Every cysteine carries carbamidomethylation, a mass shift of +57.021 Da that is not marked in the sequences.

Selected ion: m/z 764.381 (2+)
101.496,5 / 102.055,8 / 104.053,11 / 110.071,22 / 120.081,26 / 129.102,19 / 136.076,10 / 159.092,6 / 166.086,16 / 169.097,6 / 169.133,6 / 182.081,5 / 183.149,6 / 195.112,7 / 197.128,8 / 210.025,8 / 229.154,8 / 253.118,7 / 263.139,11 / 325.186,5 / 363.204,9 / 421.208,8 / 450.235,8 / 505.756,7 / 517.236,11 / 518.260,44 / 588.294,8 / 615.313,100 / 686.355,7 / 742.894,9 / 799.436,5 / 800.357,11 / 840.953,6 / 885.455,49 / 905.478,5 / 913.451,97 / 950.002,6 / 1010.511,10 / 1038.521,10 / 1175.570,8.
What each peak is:
- 166.09: y1 +F
- 253.12: y2 +S
- 421.21: y4 +PA
- 518.26: y5 +P
- 615.31: y6 +P
- 517.24: b5
- 913.45: b8 +PWL
- 1010.51: b9 +P
- 505.76: b9^2+
- 885.46: a8
- 169.10: internal PA
- 195.11: internal PP
- 363.20: internal PPPA
- 450.24: internal PPPAS
- 102.06: Imm-E
- 120.08: Imm-F
- 159.09: Imm-W
Best match: SSRGEPWLPPPASF [confident]
Formula: C71H102N18O20 | Calculated mass: 1526.7518 Da | Matched intensity: 68% | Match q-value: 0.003 | Protein: Isoform 4 of Myelin-associated oligodendrocyte basic protein (MOBP, Q13875-4) | Residues: 76-89 | Species: Homo sapiens | Observed mass: 1526.747 Da

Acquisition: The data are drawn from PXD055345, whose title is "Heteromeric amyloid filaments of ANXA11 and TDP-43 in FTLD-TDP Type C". Sample origin: Homo sapiens. Recorded for this sample: material: prefrontal cortex, sarkosyl-insoluble filament extract; clinical group: FTLD-TDP type C; extract: sarkosyl-insoluble, chymotrypsin digest; fraction: 1. Protease used: chymotrypsin. Peptides were fragmented with HCD and the spectra were recorded on Q Exactive Plus.